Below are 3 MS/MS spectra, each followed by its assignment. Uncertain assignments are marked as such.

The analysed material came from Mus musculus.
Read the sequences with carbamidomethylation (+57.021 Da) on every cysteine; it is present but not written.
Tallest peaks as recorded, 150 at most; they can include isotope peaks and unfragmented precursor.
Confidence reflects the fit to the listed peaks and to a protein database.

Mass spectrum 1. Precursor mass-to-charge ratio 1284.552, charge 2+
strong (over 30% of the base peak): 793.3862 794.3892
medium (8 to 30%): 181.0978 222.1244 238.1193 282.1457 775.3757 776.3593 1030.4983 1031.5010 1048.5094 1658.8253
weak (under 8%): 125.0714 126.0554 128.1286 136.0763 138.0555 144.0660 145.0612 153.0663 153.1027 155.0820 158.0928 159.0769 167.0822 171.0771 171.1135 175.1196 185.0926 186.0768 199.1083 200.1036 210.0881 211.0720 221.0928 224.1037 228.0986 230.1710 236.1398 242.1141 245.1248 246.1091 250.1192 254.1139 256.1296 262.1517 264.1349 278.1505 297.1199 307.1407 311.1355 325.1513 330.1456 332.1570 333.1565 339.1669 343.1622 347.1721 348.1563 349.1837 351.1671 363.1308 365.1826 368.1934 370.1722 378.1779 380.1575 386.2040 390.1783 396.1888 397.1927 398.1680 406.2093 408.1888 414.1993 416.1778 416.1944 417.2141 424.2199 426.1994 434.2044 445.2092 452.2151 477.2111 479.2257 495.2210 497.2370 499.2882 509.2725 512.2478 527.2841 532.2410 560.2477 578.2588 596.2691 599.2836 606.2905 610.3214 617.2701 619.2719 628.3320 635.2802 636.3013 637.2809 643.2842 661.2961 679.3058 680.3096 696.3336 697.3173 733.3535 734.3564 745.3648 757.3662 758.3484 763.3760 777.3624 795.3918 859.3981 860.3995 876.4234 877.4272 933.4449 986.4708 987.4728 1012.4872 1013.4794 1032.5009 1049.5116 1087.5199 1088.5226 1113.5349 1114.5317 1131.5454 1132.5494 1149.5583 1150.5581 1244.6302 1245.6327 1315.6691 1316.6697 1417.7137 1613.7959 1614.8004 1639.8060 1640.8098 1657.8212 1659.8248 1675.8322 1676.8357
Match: SGTSTPTT[+79.9663]PGSTAITPGT[+79.9663]PPSYSSR
Chance of being right: 0.30
Runners-up: SGTSTPTT[+79.9663]PGSTAIT[+79.9663]PGTPPSYSSR 0.20; SGTST[+79.9663]PTTPGSTAITPGT[+79.9663]PPSYSSR 0.10; SGTSTPT[+79.9663]TPGSTAITPGT[+79.9663]PPSYSSR 0.10
Peak assignments, taking the likeliest candidate:
  136.0763 immonium Y
  145.0612 b2
  155.0820 int(PG)
  158.0928 y1-NH3
  159.0769 int(GT)
  167.0822 int(PS-H2O)
  171.1135 int(TP-CO)
  175.1196 y1
  181.0978 int(TP-H2O)
  185.0926 int(PS)
  199.1083 int(TP)
  224.1037 int(PGS-H2O)
  228.0986 b3-H2O
  238.1193 int(TPG-H2O)
  242.1141 int(PGS)
  245.1248 y2-NH3
  246.1091 b3
  256.1296 int(TPG)
  262.1517 y2
  264.1349 int(PPS-H2O)
  282.1457 int(PPS)
  330.1456 int(PSY-H2O)
  332.1570 y3-NH3
  343.1622 int(PGST)
  348.1563 int(PSY)
  349.1837 y3
  414.1993 int(PGSTA)
  416.1778 b5-H2O
  445.2092 int(PPSY)
  495.2210 y4-NH3
  512.2478 y4
  527.2841 int(PGSTAI)
  532.2410 int(PPSYS)
  599.2836 y5
  619.2719 int(PPSYSS)
  679.3058 y6-NH3
  680.3096 y6-NH3 iso1
  696.3336 y6
  775.3757 y7-H2O
  776.3593 y7-NH3
  777.3624 y7-NH3 iso1
  793.3862 y7
  794.3892 y7 iso1
  795.3918 y7 iso2
  876.4234 y8-H3PO4
  877.4272 y8-H3PO4 iso1
  933.4449 y9-H3PO4
  1030.4983 y10-H3PO4
  1031.5010 y10-H3PO4 iso1
  1032.5009 y10-H3PO4 iso2
  1131.5454 y11-H3PO4
  1132.5494 y11-H3PO4 iso1
  1244.6302 y12-H3PO4
  1245.6327 y12-H3PO4 iso1
  1315.6691 y13-H3PO4
  1316.6697 y13-H3PO4 iso1
  1657.8212 y17-H3PO4
  1658.8253 y17-H3PO4 iso1
  1659.8248 y17-H3PO4 iso2

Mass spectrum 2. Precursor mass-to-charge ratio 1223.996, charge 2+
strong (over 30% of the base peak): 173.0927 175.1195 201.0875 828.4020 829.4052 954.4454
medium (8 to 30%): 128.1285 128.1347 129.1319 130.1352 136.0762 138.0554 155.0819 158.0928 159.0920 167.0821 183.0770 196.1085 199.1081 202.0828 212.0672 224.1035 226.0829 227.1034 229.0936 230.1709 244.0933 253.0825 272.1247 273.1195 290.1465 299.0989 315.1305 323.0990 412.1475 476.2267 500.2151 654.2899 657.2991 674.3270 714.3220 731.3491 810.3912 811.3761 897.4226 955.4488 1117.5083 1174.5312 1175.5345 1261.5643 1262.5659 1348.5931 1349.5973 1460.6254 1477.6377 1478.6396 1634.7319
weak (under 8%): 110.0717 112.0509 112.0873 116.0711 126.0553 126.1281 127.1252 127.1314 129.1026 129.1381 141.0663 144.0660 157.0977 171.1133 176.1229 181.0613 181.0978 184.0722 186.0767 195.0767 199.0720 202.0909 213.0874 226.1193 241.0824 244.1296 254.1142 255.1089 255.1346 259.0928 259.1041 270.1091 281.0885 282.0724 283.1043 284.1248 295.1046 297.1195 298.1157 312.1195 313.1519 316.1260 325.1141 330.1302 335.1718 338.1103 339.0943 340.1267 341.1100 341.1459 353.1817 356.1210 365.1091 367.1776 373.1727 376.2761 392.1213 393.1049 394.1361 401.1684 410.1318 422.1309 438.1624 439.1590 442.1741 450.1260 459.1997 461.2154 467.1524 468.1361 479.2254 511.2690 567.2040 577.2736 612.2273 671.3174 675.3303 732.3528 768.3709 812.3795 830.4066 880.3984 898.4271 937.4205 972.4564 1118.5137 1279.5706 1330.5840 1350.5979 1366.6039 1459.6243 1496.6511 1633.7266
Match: AEAENNSGVESSGYGS[+79.9663]PGPTWDR
Chance of being right: 0.99
Mods: phosphorylation on S16
Matched intensity: 66%
Bonds covered: 10 of 22
Order not fixed by the main ion series: A1-E2, N5-S16
Peak assignments:
  112.0873 immonium R-NH3
  129.1026 int(GV-CO)
  136.0762 immonium Y
  155.0819 int(PG)
  157.0977 int(GV)
  158.0928 y1-NH3
  159.0920 immonium W
  171.1133 int(PT-CO)
  173.0927 a2
  175.1195 y1
  176.1229 y1 iso1
  181.0978 int(PT-H2O)
  183.0770 b2-H2O
  184.0722 int(NS-H2O)
  199.1081 int(PT)
  201.0875 b2
  202.0828 int(NS)
  202.0909 b2 iso1
  226.0829 int(EN-H2O)
  229.0936 int(NN)
  244.0933 int(EN)
  244.1296 a3
  254.1142 b3-H2O
  259.1041 int(NSG)
  272.1247 b3
  273.1195 y2-NH3
  290.1465 y2
  297.1195 int(AEN-H2O)
  298.1157 int(NNS-H2O)
  312.1195 int(EAE-H2O)
  315.1305 int(AEN)
  316.1260 int(NNS)
  330.1302 int(EAE)
  353.1817 int(PGPT)
  373.1727 a4
  401.1684 b4
  459.1997 y3-NH3
  476.2267 y3
  500.2151 int(PTWD)
  577.2736 y4
  612.2273 b6-NH3
  654.2899 int(PGPTWD)
  657.2991 y5-NH3
  674.3270 y5
  675.3303 y5 iso1
  714.3220 y6-NH3
  731.3491 y6
  732.3528 y6 iso1
  810.3912 y7-H2O
  811.3761 y7-NH3
  812.3795 y7-NH3 iso1
  828.4020 y7
  829.4052 y7 iso1
  830.4066 y7 iso2
  897.4226 y8-H3PO4
  898.4271 y8-H3PO4 iso1
  954.4454 y9-H3PO4
  955.4488 y9-H3PO4 iso1
  1117.5083 y10-H3PO4
  1118.5137 y10-H3PO4 iso1
  1174.5312 y11-H3PO4
  1175.5345 y11-H3PO4 iso1
  1261.5643 y12-H3PO4
  1262.5659 y12-H3PO4 iso1
  1348.5931 y13-H3PO4
  1349.5973 y13-H3PO4 iso1
  1350.5979 y13-H3PO4 iso2
  1477.6377 y14-H3PO4
  1478.6396 y14-H3PO4 iso1
  1633.7266 y16-H3PO4
  1634.7319 y16-H3PO4 iso1

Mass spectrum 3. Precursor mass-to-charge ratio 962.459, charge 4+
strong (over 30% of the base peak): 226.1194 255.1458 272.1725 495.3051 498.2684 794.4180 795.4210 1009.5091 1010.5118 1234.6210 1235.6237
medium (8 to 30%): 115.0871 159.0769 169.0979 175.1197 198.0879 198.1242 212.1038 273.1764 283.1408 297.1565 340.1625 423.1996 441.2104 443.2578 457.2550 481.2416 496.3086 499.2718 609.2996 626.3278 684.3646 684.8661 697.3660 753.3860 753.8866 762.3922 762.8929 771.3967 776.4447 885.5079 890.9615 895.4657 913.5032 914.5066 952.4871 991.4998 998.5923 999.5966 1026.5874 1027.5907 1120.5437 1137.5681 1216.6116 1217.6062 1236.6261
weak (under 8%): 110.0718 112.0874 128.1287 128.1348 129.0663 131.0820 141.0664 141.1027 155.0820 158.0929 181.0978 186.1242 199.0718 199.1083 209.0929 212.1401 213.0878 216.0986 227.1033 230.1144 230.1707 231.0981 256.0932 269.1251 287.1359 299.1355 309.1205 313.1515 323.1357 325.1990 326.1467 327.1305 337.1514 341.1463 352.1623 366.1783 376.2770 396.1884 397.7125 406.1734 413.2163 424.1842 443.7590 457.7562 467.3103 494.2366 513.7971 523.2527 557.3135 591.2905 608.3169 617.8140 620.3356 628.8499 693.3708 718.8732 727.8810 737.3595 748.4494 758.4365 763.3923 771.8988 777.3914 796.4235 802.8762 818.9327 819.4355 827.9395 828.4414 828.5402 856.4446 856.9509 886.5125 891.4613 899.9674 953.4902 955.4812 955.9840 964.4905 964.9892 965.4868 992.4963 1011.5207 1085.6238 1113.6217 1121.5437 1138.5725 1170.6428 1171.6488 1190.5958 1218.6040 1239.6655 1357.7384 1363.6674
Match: LGPARPPSHLSGS[+79.9663]QSSLGSEAGTGATEPQGGTPAQPEPR
Chance of being right: 0.80
Runners-up: LGPARPPSHLSGSQS[+79.9663]SLGSEAGTGATEPQGGTPAQPEPR 0.10
Protein match: Rab effector Noc2 (Rph3al, Q768S4)
Peak assignments, taking the likeliest candidate:
  110.0718 immonium H
  112.0874 immonium R-NH3
  129.0663 int(AG)
  131.0820 int(GT-CO)
  141.0664 int(GT-H2O)
  141.1027 int(PA-CO)
  155.0820 int(GP)
  158.0929 y1-NH3
  159.0769 int(GT)
  169.0979 int(PA)
  175.1197 y1
  181.0978 int(TP-H2O)
  198.0879 int(QS-H2O)
  198.1242 int(PQ-CO)
  199.1083 int(TP)
  209.0929 int(EP-H2O)
  212.1038 int(AGT-H2O)
  213.0878 int(TE-H2O)
  216.0986 int(QS)
  226.1194 int(PQ)
  227.1033 int(EP)
  230.1144 int(AGT)
  231.0981 int(TE)
  255.1458 y2-NH3
  272.1725 y2
  273.1764 y2 iso1
  283.1408 int(PQG)
  287.1359 int(AGTG)
  297.1565 int(PAQ)
  313.1515 int(GGTP)
  325.1990 int(PAR)
  340.1625 int(PQGG)
  397.7125 y7++
  441.2104 int(PQGGT)
  457.2550 b9++
  457.7562 b9++ iso1
  467.3103 a5
  481.2416 y4-NH3
  495.3051 b5
  496.3086 b5 iso1
  498.2684 y4
  499.2718 y4 iso1
  513.7971 b10++
  523.2527 int(PAQPE)
  557.3135 b11++
  608.3169 y5-H2O
  609.2996 y5-NH3
  617.8140 y12++
  620.3356 b13-H3PO4++
  626.3278 y5
  684.3646 b14-H3PO4++
  684.8661 b14-H3PO4++ iso1
  697.3660 y6
  727.8810 b15-H3PO4++
  748.4494 a8
  758.4365 b8-H2O
  771.3967 b16-H3PO4++
  771.8988 b16-H3PO4++ iso1
  776.4447 b8
  777.3914 y7-NH3
  794.4180 y7
  795.4210 y7 iso1
  796.4235 y7 iso2
  827.9395 b17-H3PO4++
  828.4414 b17-H3PO4++ iso1
  856.4446 b18-H3PO4++
  856.9509 b18-H3PO4++ iso1
  885.5079 a9
  886.5125 a9 iso1
  895.4657 y8
  899.9674 b19-H3PO4++
  913.5032 b9
  914.5066 b9 iso1
  952.4871 y9
  953.4902 y9 iso1
  964.4905 b20-H3PO4++
  964.9892 b20-H3PO4++ iso1
  965.4868 b20-H3PO4++ iso2
  991.4998 y10-H2O
  992.4963 y10-H2O iso1
  998.5923 a10
  999.5966 a10 iso1
  1009.5091 y10
  1010.5118 y10 iso1
  1011.5207 y10 iso2
  1026.5874 b10
  1027.5907 b10 iso1
  1085.6238 a11
  1113.6217 b11
  1120.5437 y11-NH3
  1121.5437 y11-NH3 iso1
  1137.5681 y11
  1138.5725 y11 iso1
  1170.6428 b12
  1171.6488 b12 iso1
  1216.6116 y12-H2O
  1217.6062 y12-H2O iso1
  1218.6040 y12-H2O iso2
  1234.6210 y12
  1235.6237 y12 iso1
  1236.6261 y12 iso2
  1239.6655 b13-H3PO4
  1363.6674 y13